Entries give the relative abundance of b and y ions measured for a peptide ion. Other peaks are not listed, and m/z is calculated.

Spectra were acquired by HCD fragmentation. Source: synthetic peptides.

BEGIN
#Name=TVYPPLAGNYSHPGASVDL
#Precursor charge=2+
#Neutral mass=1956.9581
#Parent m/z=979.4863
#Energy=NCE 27
201.1234; 10 <b2>,
247.1288; 1 <y2>,
364.1867; 3 <b3>,
461.2395; 2 <b4>,
658.3406; 13 <y7>,
671.3763; 1 <b6>,
742.4134; 3 <b7>,
749.3702; 5 <y15^2+>,
795.3995; 1 <y8>,
797.8966; 100 <y16^2+>,
879.4283; 11 <y17^2+>,
882.4316; 1 <y9>,
913.4778; 1 <b9>,
1045.4949; 1 <y10>,
1159.5378; 1 <y11>,
1216.5593; 7 <y12>,
1287.5964; 5 <y13>,
1400.6804; 1 <y14>,
1497.7333; 10 <y15>,
1594.7860; 9 <y16>,
1757.8494; 1 <y17>
END

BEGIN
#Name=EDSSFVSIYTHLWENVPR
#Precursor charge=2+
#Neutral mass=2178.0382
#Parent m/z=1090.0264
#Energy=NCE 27
175.1190; 4 <y1>,
272.1717; 40 <y2>,
485.2831; 19 <y4>,
566.2093; 13 <b5>,
614.3256; 18 <y5>,
665.2777; 15 <b6>,
757.8912; 30 <y12^2+>,
800.4050; 45 <y6>,
807.4254; 29 <y13^2+>,
865.3938; 5 <b8>,
880.9596; 17 <y14^2+>,
913.4890; 34 <y7>,
924.4756; 17 <y15^2+>,
967.9916; 63 <y16^2+>,
1025.5051; 15 <y17^2+>,
1050.5480; 45 <y8>,
1151.5956; 54 <y9>,
1266.5637; 6 <b11>,
1314.6589; 100 <y10>,
1379.6478; 19 <b12>,
1427.7430; 19 <y11>,
1514.7750; 82 <y12>,
1613.8435; 22 <y13>,
1694.7697; 5 <b14>,
1907.8810; 12 <b16>
END

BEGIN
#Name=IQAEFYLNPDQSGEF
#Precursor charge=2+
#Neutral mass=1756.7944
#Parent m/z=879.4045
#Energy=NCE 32
166.0863; 33 <y1>,
242.1499; 45 <b2>,
295.1288; 4 <y2>,
313.1870; 25 <b3>,
439.1823; 7 <y4>,
442.2296; 18 <b4>,
567.2409; 7 <y5>,
589.2980; 14 <b5>,
752.3614; 20 <b6>,
779.3206; 100 <y7>,
865.4454; 10 <b7>,
893.3635; 19 <y8>,
979.4883; 12 <b8>
END

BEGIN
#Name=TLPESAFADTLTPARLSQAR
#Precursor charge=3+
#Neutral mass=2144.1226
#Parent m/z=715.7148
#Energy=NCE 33
175.1190; 10 <y1>,
215.1390; 13 <b2>,
449.7645; 3 <y8^2+>,
500.2883; 2 <y9^2+>,
556.8304; 3 <y10^2+>,
574.3307; 1 <y5>,
607.3542; 41 <y11^2+>,
664.8677; 16 <y12^2+>,
700.3862; 25 <y13^2+>,
773.9205; 39 <y14^2+>,
809.4390; 31 <y15^2+>,
852.9550; 100 <y16^2+>,
917.4763; 41 <y17^2+>,
966.0027; 65 <y18^2+>
END

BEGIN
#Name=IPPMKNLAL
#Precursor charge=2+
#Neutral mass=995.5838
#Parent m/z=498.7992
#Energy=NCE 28
132.1019; 7 <y1>,
203.1390; 2 <y2>,
211.1441; 16 <b2>,
341.1913; 1 <b6^2+>,
393.7307; 10 <y7^2+>,
433.2519; 7 <b8^2+>,
442.2571; 100 <y8^2+>,
558.3610; 2 <y5>,
681.3752; 2 <b6>,
689.4014; 2 <y6>,
786.4542; 57 <y7>,
794.4593; 1 <b7>,
865.4964; 4 <b8>,
883.5070; 11 <y8>
END

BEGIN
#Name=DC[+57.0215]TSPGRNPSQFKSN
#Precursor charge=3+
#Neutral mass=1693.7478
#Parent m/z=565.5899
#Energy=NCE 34
133.0608; 89 <y1>,
220.0928; 12 <y2>,
276.0649; 57 <b2>,
348.1878; 22 <y3>,
377.1125; 8 <b3>,
404.2034; 7 <y7^2+>,
444.6851; 1 <b8^2+>,
464.1446; 1 <b4>,
495.2562; 15 <y4>,
539.2755; 1 <y9^2+>,
567.7861; 9 <y10^2+>,
616.3126; 100 <y11^2+>,
623.3148; 7 <y5>,
659.8286; 43 <y12^2+>,
710.3468; 37 <y6>,
710.3524; 37 <y13^2+>,
774.3199; 1 <b7>,
790.3677; 1 <y14^2+>,
807.3995; 4 <y7>,
888.3629; 3 <b8>,
921.4424; 1 <y8>,
1231.6178; 1 <y11>
END

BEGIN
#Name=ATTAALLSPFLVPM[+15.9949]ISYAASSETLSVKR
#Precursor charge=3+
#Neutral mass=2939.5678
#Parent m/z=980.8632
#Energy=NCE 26
173.0921; 4 <b2>,
175.1190; 13 <y1>,
345.1768; 11 <b4>,
416.2140; 27 <b5>,
529.2980; 40 <b6>,
642.3821; 14 <b7>,
729.4141; 16 <b8>,
878.4509; 59 <y16^2+>,
927.9851; 14 <y17^2+>,
984.5272; 5 <y18^2+>,
1106.5878; 100 <y20^2+>,
1148.6270; 5 <y11>,
1150.1038; 76 <y21^2+>,
1206.6458; 32 <y22^2+>,
1263.1879; 11 <y23^2+>,
1311.6903; 7 <y12>,
1398.7223; 8 <y13>,
1755.8945; 24 <y16>
END

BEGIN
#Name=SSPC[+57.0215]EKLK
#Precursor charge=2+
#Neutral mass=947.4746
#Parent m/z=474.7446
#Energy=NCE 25
147.1128; 2 <y1>,
175.0713; 12 <b2>,
260.1969; 1 <y2>,
339.1862; 1 <y5^2+>,
387.7126; 100 <y6^2+>,
388.2918; 1 <y3>,
431.2286; 6 <y7^2+>,
432.1548; 1 <b4>,
517.3344; 1 <y4>,
561.1973; 1 <b5>,
677.3651; 3 <y5>,
689.2923; 1 <b6>,
774.4178; 29 <y6>,
802.3763; 2 <b7>,
861.4499; 1 <y7>
END

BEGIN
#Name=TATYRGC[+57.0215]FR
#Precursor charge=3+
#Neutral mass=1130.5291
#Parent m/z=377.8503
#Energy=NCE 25
173.0921; 10 <b2>,
175.1190; 4 <y1>,
274.1397; 1 <b3>,
322.1874; 1 <y2>,
348.1739; 2 <y5^2+>,
429.7056; 12 <y6^2+>,
480.2294; 100 <y7^2+>,
515.7480; 39 <y8^2+>,
539.2395; 3 <y4>
END

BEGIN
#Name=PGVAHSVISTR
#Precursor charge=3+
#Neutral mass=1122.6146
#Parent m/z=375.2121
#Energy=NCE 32
155.0815; 18 <b2>,
175.1190; 29 <y1>,
231.6266; 58 <b5^2+>,
238.6450; 1 <y4^2+>,
254.1499; 18 <b3>,
275.1426; 35 <b6^2+>,
276.1666; 7 <y2>,
324.6768; 4 <b7^2+>,
325.1870; 23 <b4>,
363.1987; 51 <y3>,
400.2247; 30 <y7^2+>,
435.7432; 13 <y8^2+>,
462.2459; 15 <b5>,
476.2827; 100 <y4>,
485.2774; 3 <y9^2+>,
513.7881; 23 <y10^2+>,
549.2780; 6 <b6>,
575.3511; 44 <y5>,
648.3464; 1 <b7>,
662.3832; 86 <y6>,
799.4421; 14 <y7>,
870.4792; 9 <y8>
END

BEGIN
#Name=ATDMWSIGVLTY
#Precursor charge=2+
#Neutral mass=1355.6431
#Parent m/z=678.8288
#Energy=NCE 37
173.0921; 13 <b2>,
182.0812; 100 <y1>,
283.1288; 85 <y2>,
288.1190; 61 <b3>,
396.2129; 5 <y3>,
419.1595; 10 <b4>,
605.2388; 13 <b5>,
692.2708; 8 <b6>,
862.3763; 10 <b8>
END

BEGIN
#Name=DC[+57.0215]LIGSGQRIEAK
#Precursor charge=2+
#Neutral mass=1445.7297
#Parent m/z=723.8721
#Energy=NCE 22
147.1128; 6 <y1>,
218.1499; 50 <y2>,
276.0649; 18 <b2>,
389.1489; 41 <b3>,
502.2330; 16 <b4>,
529.8013; 9 <y10^2+>,
586.3433; 7 <y11^2+>,
646.2865; 18 <b6>,
666.3586; 100 <y12^2+>,
888.4897; 6 <y8>,
945.5112; 53 <y9>,
1058.5953; 23 <y10>,
1229.5942; 33 <b11>,
1300.6315; 8 <b12>
END